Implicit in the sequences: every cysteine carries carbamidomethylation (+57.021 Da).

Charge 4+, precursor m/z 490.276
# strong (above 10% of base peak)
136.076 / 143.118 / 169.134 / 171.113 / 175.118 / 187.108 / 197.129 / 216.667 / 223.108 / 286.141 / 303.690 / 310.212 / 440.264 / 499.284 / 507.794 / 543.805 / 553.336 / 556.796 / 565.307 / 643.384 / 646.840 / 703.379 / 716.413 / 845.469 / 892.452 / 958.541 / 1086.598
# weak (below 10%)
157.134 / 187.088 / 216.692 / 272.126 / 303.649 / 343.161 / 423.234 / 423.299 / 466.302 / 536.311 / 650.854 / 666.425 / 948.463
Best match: DKPVLLYDNTRGQLVAR
Certainty: probable, 90%
PTMs: none; Molecular formula: C86H144N26O26; Calculated mass: 1957.0745 Da; Order not fixed by the main ion series: D1-L5, N9-R11, G12-A16
Fragment assignments: y1 +R at 175.118, y6 at 643.384, y9 2+ +NTR at 507.794, y10 2+ +D at 565.307, y11 2+ +Y at 646.840, y12 2+ +L at 703.379, b5 at 553.336, b6 +L at 666.425, y9-NH3 2+ at 499.284, y10-NH3 2+ at 556.796, b5-NH3 at 536.311, int. VA-CO at 143.118, int. PV-CO at 169.134, int. VA at 171.113, int. PV at 197.129, int. PVL at 310.212, int. PVLL at 423.299, Imm-Y at 136.076

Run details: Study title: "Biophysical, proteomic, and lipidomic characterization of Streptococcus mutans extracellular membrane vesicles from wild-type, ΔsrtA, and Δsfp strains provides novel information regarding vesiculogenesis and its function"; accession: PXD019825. Sample origin: Streptococcus mutans serotype C. The sample: material: cytoplasmic membrane; medium: Terleckyj defined medium; genotype: wild type. The digest was prepared with trypsin. Analysis was carried out on Q Exactive HF.